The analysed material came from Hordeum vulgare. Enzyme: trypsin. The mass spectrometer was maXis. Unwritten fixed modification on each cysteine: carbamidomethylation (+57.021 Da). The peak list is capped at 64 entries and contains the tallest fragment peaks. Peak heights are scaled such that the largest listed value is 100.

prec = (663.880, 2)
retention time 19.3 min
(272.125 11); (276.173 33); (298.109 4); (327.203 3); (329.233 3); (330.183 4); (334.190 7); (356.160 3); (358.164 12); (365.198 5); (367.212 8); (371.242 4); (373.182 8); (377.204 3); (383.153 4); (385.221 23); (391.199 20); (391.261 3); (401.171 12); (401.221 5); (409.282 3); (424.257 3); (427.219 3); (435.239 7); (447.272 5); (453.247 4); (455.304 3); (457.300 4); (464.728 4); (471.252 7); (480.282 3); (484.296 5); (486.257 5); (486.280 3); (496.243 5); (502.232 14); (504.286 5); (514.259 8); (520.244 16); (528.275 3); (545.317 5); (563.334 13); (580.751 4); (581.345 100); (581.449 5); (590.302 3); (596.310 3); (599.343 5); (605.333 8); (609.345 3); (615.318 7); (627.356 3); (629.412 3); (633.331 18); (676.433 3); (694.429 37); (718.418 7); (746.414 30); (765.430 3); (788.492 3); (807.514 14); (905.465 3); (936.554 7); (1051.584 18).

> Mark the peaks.
276.173 is b(2), 334.190 is internal-PVH, 358.164 is internal-DEI, 365.198 is b(6)-NH3(2+), 367.212 is y(3)-H2O, 385.221 is y(3), 391.199 is b(3), 435.239 is internal-PVHT, 447.272 is internal-IPVH, 484.296 is y(4), 486.257 is internal-KDEI, 502.232 is b(4)-H2O, 520.244 is b(4), 563.334 is y(5)-H2O, 581.345 is y(5), 605.333 is a(5), 615.318 is b(5)-H2O, 633.331 is b(5), 694.429 is y(6), 718.418 is a(6), 746.414 is b(6), 807.514 is y(7), 936.554 is y(8), 1051.584 is y(9)

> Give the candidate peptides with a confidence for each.
FKDEIIPVHTK (0.99)